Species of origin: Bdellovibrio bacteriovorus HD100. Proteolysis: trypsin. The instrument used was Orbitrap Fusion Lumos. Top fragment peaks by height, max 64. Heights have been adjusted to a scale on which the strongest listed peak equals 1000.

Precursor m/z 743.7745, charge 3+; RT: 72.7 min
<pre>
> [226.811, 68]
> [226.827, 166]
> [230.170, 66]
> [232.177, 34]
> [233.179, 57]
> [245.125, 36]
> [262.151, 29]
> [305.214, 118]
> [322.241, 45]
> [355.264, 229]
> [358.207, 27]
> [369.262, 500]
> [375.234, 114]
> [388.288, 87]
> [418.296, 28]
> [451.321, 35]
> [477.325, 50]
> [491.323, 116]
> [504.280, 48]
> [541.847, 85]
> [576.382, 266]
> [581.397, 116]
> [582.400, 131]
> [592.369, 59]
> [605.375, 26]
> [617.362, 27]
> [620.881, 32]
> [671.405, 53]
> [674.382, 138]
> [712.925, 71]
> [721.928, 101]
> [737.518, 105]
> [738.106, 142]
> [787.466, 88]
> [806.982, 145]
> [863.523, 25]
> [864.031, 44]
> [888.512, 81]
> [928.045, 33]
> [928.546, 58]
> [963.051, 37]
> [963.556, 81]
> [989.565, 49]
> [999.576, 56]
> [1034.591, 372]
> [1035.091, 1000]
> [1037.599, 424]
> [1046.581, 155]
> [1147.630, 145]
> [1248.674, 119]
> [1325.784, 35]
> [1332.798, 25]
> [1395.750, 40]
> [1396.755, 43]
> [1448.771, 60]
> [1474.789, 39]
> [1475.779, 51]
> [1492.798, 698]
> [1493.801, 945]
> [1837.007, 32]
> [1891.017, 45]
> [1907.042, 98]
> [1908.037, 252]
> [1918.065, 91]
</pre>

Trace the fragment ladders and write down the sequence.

Taking the precursor at m/z 743.7745 with its charge of 3+, we get a neutral mass of 2228.302 Da.

Series: y; read from: C-terminus; start: water plus a proton (19.018):
y2 262.151: +243.133 = perhaps R + S (order unknown)
y3 375.234: +113.083 = L/I
y4 504.280: +129.046 = E
y5 617.362: +113.082 = L/I
y6 674.382: +57.020 = G
y7 787.466: +113.084 = L/I
y8 888.512: +101.046 = T
y9 989.565: +101.053 = T
y10 1046.581: +57.016 = G
y11 1147.630: +101.049 = T
y12 1248.674: +101.044 = T
y13 1395.750: +147.076 = F
y14 1492.798: +97.048 = P
Remaining mass between the last y ion and MH+: 736.51 = K(+304.21) with the terminal +304.21

Result: [+304.2071]-K[+304.2071]PFTTGTTLGLEL<243.133>, incomplete where a mass is shown. Each L may be isoleucine.

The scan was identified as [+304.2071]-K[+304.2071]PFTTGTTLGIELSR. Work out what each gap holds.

- SR: calculated 243.133, observed 243.133
Calculated mass 2228.303 Da; observed 2228.302 Da.

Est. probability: 0.99
Peak labels:
262.151	y2 +SR
375.234	y3 +L
504.280	y4 +E
617.362	y5 +I
674.382	y6 +G
787.466	y7 +L
888.512	y8 +T
989.565	y9 +T
1046.581	y10 +G
1147.630	y11 +T
1248.674	y12 +T
1395.750	y13 +F
1492.798	y14 +P
737.518	b1 +[+304.2071]-K[+304.2071]
369.262	b1++
491.323	b3++ +PF
541.847	b4++ +T
592.369	b5++ +T
620.881	b6++ +G
671.405	b7++ +T
721.928	b8++ +T
806.982	b10++ +LG
863.523	b11++ +I
928.045	b12++ +E
245.125	y2-NH3
358.207	y3-NH3
1474.789	y14-H2O
1475.779	y14-NH3
712.925	b8-H2O++
738.106	precursor-NH3+++
305.214	intact tag
864.031	b11++ 13C
928.546	b12++ 13C
1396.755	y13 13C
1493.801	y14 13C